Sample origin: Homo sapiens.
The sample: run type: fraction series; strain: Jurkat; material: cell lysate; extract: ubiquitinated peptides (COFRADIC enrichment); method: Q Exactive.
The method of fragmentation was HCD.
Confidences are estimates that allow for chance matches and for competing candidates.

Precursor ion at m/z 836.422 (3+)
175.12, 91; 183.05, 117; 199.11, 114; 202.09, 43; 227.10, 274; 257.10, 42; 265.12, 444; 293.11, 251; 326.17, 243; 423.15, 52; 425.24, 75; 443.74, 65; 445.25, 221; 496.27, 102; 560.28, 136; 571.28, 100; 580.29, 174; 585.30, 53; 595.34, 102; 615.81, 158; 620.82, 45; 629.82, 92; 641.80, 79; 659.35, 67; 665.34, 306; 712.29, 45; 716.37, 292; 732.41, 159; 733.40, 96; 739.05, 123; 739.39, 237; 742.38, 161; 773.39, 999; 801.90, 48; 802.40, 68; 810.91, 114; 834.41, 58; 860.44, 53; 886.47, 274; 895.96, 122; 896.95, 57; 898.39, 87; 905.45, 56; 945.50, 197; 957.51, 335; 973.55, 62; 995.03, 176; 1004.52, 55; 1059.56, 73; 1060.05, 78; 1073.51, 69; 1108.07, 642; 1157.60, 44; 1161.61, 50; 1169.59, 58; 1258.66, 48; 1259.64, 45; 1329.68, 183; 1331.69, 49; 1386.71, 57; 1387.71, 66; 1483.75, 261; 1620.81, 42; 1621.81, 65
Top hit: YEPEVVAVHPGGDTVAIGGVDGNVR [high, 99%]
Chemical formula: C109H171N31O37 | Calculated monoisotopic mass: 2506.2452 Da | Explained intensity: 77% | Bond coverage: 17 of 24 | Protein match: WD repeat-containing protein 1 (WDR1, O75083) | Organism: Homo sapiens | Order not fixed by the main ion series: Y1-E2, P3-E4, G12-V15, G22-V24
Fragment annotation:
m/z 175.12: y1
m/z 445.25: y4
m/z 560.28: y5
m/z 659.35: y6
m/z 716.37: y7
m/z 773.39: y8
m/z 886.47: y9
m/z 443.74: y9^2
m/z 957.51: y10
m/z 1329.68: y14
m/z 665.34: y14^2
m/z 1386.71: y15
m/z 1483.75: y16
m/z 742.38: y16^2
m/z 1620.81: y17
m/z 810.91: y17^2
m/z 860.44: y18^2
m/z 895.96: y19^2
m/z 945.50: y20^2
m/z 995.03: y21^2
m/z 1108.07: y23^2
m/z 739.05: y23^3
m/z 293.11: b2
m/z 801.90: y17-H2O^2
m/z 265.12: a2
m/z 199.11: internal EP-CO
m/z 227.10: internal EP
m/z 326.17: internal PEV
m/z 425.24: internal PEVV
m/z 496.27: internal PEVVA
m/z 595.34: internal PEVVAV
m/z 739.39: y23^3 M+1
m/z 802.40: y17-H2O^2 M+1
m/z 1387.71: y15 M+1
m/z 1621.81: y17 M+1